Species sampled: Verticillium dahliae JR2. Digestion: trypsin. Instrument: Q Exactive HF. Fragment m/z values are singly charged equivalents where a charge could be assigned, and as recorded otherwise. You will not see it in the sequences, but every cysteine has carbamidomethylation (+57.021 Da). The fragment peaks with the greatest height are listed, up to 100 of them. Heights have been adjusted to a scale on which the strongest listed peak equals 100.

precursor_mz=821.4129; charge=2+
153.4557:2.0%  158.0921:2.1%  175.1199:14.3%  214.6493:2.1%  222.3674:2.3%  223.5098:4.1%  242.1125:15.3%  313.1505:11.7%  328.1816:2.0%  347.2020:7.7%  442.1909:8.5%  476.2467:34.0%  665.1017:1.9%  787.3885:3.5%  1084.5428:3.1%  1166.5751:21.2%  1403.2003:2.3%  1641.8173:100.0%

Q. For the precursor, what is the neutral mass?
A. The neutral mass is 1640.811 Da, from (m/z − 1.00728) × 2.

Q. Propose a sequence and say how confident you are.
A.
- [Acetyl]-AQAEVASRPVDETAR 0.99

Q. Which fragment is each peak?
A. 1641.8173 = prec | 476.2467 = y(4) | 1166.5751 = b(11) | 242.1125 = b(2) | 175.1199 = y(1) | 313.1505 = b(3) | 442.1909 = b(4) | 347.2020 = y(3) | 787.3885 = y(7) | 1084.5428 = y(10)-NH3 | 158.0921 = y(1)-NH3